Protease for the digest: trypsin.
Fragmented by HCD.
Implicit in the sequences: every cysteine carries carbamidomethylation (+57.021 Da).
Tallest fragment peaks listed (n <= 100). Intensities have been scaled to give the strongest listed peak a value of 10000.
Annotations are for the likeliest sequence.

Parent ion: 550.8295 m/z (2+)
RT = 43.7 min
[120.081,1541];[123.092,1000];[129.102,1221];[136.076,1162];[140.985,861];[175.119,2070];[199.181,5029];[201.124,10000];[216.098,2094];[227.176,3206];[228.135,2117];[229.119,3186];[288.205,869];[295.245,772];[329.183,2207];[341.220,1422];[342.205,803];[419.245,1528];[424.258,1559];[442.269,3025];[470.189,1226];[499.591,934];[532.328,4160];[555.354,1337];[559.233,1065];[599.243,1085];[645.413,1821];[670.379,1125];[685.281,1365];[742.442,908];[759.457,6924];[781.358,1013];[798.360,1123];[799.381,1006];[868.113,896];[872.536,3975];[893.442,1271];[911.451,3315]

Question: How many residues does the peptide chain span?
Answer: It contains 9 residues.

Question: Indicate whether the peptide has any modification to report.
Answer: None to report.

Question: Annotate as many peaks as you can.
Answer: y1+ (175.119) | int II-CO (199.181) | a2+ (201.124) | int II (227.176) | int IN (228.135) | b2+ (229.119) | y2+ (288.205) | int IIN (341.220) | b3+ (342.205) | y3+ (419.245) | y4+ (532.328) | y5+ (645.413) | y6+ (759.457) | y7+ (872.536)

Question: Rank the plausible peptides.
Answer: DIINLIMLR
Conf.: 99%
Other candidates: n/a

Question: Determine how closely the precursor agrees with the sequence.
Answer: The calculated m/z equals 550.8285; accordingly, the error equals +1.9 ppm.